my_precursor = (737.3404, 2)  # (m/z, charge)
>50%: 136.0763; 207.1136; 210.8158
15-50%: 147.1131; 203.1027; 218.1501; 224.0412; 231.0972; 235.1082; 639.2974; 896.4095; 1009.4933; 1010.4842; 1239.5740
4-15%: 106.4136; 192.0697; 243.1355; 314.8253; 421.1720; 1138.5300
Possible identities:
* AYTELEQYEEAK - secure, 99%
Molecular formula: C65H96N14O25; Precursor mass error: -0.6 ppm; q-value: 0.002; Order not fixed by the main ion series: A1-Y2, E6-Q7, Y8-E10
Labelled peaks:
m/z 136.0763: Y immonium
m/z 147.1131: y1
m/z 203.1027: int(TE-CO)
m/z 207.1136: a2
m/z 218.1501: y2
m/z 231.0972: int(TE)
m/z 235.1082: b2
m/z 243.1355: int(EL)
m/z 421.1720: int(EQY)
m/z 639.2974: y5
m/z 896.4095: y7
m/z 1009.4933: y8
m/z 1138.5300: y9
m/z 1239.5740: y10

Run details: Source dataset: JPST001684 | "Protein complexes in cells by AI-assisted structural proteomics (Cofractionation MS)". Sample species: Bacillus subtilis subsp. subtilis str. 168. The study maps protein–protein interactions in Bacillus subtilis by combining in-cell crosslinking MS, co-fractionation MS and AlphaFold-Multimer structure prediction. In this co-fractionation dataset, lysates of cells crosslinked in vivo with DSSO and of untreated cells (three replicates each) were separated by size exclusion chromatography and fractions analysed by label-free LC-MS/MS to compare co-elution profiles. The sample: strain: 168. Protease: trypsin. Data acquired on Q Exactive.